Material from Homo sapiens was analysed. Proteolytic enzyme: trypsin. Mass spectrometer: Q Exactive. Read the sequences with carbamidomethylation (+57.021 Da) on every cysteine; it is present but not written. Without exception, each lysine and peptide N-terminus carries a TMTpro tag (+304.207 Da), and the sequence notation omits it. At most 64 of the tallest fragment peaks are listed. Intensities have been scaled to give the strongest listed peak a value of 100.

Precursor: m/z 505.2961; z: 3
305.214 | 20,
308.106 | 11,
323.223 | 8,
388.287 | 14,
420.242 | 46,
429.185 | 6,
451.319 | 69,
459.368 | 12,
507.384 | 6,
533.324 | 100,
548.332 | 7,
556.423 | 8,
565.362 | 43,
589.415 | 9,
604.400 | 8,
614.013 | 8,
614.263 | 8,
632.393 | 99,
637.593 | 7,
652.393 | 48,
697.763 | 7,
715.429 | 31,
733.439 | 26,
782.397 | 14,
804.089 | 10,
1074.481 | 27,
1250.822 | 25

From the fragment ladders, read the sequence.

The uncharged mass of the precursor at m/z 505.2961 (3+) is 1512.866 Da.

y series | from C-terminus | start H2O + H+ (19.018):
y1 451.319: +432.301 = K(+304.21)
y2 565.362: +114.043 = N
y3 652.393: +87.031 = S
Delta (MH+ - last y): 861.48 = an open gap

From the N-terminus, the b series, with one proton (1.007) as its origin:
b1 420.242: +419.235 = D with the terminal +304.21
b2 533.324: +113.082 = L/I
b3 632.393: +99.069 = V
b4 733.439: +101.046 = T

Between the cleavages of b 733.439 and y 652.393, by the precursor mass: 129.05 = E

The matching peptide is DIVTESNK; 1512.864 Da is its calculated mass. These steps cannot tell L from I.

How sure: 99%
Annotated peaks: 305.21 = intact tag; 420.24 = b1; 451.32 = y1; 533.32 = b2; 548.33 = y2-NH3; 565.36 = y2; 604.40 = a3; 632.39 = b3; 652.39 = y3; 715.43 = b4-H2O; 733.44 = b4